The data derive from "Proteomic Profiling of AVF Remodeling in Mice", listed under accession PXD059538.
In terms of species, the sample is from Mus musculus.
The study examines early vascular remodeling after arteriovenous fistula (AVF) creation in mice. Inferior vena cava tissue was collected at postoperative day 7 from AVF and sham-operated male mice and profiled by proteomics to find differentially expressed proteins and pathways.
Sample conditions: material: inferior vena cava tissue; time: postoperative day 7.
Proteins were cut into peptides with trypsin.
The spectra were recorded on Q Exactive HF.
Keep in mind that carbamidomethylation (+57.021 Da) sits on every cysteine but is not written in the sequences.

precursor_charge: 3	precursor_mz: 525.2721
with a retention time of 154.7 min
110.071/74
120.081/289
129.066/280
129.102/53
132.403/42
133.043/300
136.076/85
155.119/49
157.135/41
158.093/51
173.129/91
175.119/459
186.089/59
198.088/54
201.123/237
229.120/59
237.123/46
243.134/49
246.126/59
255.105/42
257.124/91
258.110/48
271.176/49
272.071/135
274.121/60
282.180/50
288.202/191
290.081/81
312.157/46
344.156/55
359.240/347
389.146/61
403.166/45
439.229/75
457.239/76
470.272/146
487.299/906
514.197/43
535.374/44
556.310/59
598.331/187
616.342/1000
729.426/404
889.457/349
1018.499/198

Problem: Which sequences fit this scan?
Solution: AGQSLVECLEQALR 0.99

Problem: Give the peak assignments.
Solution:
616.342  y5
487.299  y4
175.119  y1
729.426  y6
889.457  y7
359.240  y3
133.043  imm(C(cam))
129.066  b2
201.123  internal-SL
1018.499  y8
288.202  y2
598.331  y5-H2O
470.272  y4-NH3
272.071  internal-EC-H2O
257.124  b3
173.129  internal-SL-CO
290.081  internal-EC
457.239  b5
439.229  b5-H2O
389.146  internal-VEC
274.121  internal-CL
556.310  b6
246.126  internal-CL-CO
229.120  internal-VE
186.089  internal-GQ
344.156  b4
158.093  y1-NH3
243.134  internal-LE
271.176  y2-NH3
258.110  internal-EQ
403.166  internal-ECL

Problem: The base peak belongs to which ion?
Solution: Ion y5 is the peak at m/z 616.342: the last 5 residues (EQALR), charge 1+.

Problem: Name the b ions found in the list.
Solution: b2, b3, b4, b5 and b6.

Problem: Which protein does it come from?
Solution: Ectonucleoside triphosphate diphosphohydrolase 2 (Entpd2, O55026), residues 92 to 105.